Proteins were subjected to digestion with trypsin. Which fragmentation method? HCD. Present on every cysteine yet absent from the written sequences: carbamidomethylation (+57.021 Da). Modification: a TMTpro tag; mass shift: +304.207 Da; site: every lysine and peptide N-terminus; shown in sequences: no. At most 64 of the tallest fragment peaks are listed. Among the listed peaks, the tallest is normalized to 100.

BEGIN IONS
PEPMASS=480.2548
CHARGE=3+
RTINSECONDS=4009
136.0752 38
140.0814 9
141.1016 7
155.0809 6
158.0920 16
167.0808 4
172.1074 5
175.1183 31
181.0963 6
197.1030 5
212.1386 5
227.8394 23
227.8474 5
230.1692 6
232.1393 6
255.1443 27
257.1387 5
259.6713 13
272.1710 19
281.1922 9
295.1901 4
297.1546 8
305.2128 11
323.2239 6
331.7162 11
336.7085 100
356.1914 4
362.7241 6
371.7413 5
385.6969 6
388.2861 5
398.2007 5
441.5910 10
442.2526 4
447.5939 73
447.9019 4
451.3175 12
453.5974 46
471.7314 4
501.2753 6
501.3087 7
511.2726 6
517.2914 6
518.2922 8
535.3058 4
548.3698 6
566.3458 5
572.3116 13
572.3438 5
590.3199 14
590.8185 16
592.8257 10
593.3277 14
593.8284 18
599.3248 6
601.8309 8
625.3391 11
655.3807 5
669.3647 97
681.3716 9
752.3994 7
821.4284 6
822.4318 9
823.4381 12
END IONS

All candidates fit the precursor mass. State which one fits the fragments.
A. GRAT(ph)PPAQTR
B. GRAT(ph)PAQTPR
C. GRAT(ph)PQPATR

GRAT(ph)PAQTPR, listed as B.

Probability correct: 99%
Fragment assignments: 158.09 (y1-17) | 175.12 (y1) | 255.14 (y2-17) | 259.67 (b2^2) | 272.17 (y2) | 295.19 (b3^2) | 297.15 (int PAQ) | 305.21 (cleaved tag) | 336.71 (b4-98^2) | 356.19 (y3-17) | 385.70 (b4^2) | 398.20 (int PAQT) | 447.59 (parent-98^3) | 501.28 (y4) | 501.31 (b2-17) | 535.31 (b8-98^2) | 572.31 (y5) | 572.34 (b3-17) | 669.36 (y6) | 752.40 (y7-98) | 823.44 (y8-98)